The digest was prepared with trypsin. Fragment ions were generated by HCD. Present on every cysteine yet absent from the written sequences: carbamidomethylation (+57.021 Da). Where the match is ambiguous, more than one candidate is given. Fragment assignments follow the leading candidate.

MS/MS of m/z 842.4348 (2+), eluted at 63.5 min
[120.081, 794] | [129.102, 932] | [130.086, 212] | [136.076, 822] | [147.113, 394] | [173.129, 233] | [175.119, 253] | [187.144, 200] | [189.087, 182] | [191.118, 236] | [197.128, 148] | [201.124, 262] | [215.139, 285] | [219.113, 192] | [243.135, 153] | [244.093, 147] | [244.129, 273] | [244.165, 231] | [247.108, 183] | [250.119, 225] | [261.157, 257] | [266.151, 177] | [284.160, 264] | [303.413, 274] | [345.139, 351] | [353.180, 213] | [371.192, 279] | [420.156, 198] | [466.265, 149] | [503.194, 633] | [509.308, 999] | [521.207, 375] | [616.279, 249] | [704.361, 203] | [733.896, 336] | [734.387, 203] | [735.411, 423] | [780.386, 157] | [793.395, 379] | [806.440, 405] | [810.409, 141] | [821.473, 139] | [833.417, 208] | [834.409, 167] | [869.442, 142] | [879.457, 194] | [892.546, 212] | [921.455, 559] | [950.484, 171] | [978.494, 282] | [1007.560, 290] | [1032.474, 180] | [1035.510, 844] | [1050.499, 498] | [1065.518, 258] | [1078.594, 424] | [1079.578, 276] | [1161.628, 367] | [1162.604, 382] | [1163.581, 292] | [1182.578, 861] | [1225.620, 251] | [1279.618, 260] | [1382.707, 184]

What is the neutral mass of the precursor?
Result 1682.855 Da; calc: (m/z − 1.00728) × 2.

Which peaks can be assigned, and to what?
y1 147.11, y2 244.17, y5 509.31, y8 806.44, y10 978.49, y11 1035.51, y12 1182.58, y14 1382.71, b2 189.09, y1-H2O 129.10, y1-NH3 130.09, b3-H2O 284.16, b4-H2O 371.19, int(GDA) 244.09, int(PPA) 266.15, Imm-F 120.08

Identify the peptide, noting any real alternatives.
- TSISLFGGDAPEPPAPK (confidence 0.99)

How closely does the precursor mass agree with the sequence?
The deviation from the calculated m/z of 842.4331 is +2.1 ppm.

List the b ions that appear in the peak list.
b2.

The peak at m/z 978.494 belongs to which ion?
The ion y10 gives the peak at m/z 978.494; it corresponds to the last 10 residues (GDAPEPPAPK), charge 1+.

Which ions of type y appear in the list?
y1, y2, y5, y8, y10, y11, y12 and y14.